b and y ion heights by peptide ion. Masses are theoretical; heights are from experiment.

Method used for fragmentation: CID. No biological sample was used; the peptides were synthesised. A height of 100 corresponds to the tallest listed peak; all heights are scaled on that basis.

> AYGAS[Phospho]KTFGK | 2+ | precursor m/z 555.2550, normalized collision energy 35
204.134 17 y2+
235.108 31 b2+
292.129 31 b3+
351.203 31 y3+
363.166 9 b4+
374.175 4 y6++
380.157 8 b7++
438.205 100 y8++
452.250 36 y4+
453.691 7 b8++
482.202 5 b9++
519.736 72 y9++
530.165 10 b5+
580.345 19 y5+
658.260 8 b6+
747.344 27 y6+
759.307 33 b7+
818.381 14 y7+
875.402 69 y8+
906.376 17 b8+
963.397 16 b9+
1038.466 2 y9+

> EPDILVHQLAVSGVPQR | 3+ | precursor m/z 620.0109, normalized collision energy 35
200.619 3 y3++
322.180 3 y6++
371.714 8 y7++
400.230 56 y3+
402.716 2 b7++
407.233 2 y8++
455.214 1 b4+
499.299 11 y4+
523.287 3 b9++
527.804 2 y10++
556.320 57 y5+
558.806 11 b10++
568.298 1 b5+
596.333 9 y11++
608.340 29 b11++
643.352 100 y6+
645.867 7 y12++
651.856 13 b12++
680.367 5 b13++
702.410 12 y13++
729.901 20 b14++
742.421 29 y7+
758.952 2 y14++
778.428 2 b15++
813.458 11 y8+
816.465 6 y15++
842.457 2 b16++
864.991 2 y16++
1116.605 1 b10+

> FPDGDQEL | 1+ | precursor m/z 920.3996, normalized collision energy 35
360.155 10 b3+
389.203 6 y3+
417.177 6 b4+
504.230 2 y4+
532.204 65 b5+
561.251 4 y5+
660.262 44 b6+
676.278 4 y6+
773.331 43 y7+
789.305 100 b7+

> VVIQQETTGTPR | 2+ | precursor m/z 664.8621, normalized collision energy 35
199.144 6 b2+
272.172 51 y2+
312.228 7 b3+
373.219 33 y3+
430.241 31 y4+
440.287 9 b4+
445.222 1 y8++
509.252 17 y9++
531.289 28 y5+
565.794 100 y10++
568.345 13 b5+
615.328 6 y11++
632.336 37 y6+
697.388 13 b6+
761.379 39 y7+
798.436 8 b7+
889.437 57 y8+
899.483 12 b8+
956.505 23 b9+
1017.496 35 y9+
1057.552 41 b10+
1130.580 22 y10+
1154.605 1 b11+

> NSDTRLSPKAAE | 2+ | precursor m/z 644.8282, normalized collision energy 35
202.082 2 b2+
219.098 1 y2+
290.135 2 y3+
317.109 1 b3+
387.691 2 b7++
418.157 2 b4+
486.777 65 y9++
500.265 10 b9++
515.282 34 y5+
535.783 100 b10++
544.291 27 y10++
571.302 64 b11++
574.258 11 b5+
587.807 11 y11++
602.314 7 y6+
687.342 14 b6+
715.398 4 y7+
774.374 74 b7+
871.427 5 b8+
972.547 4 y9+
999.522 21 b9+
1070.559 3 b10+
1087.574 5 y10+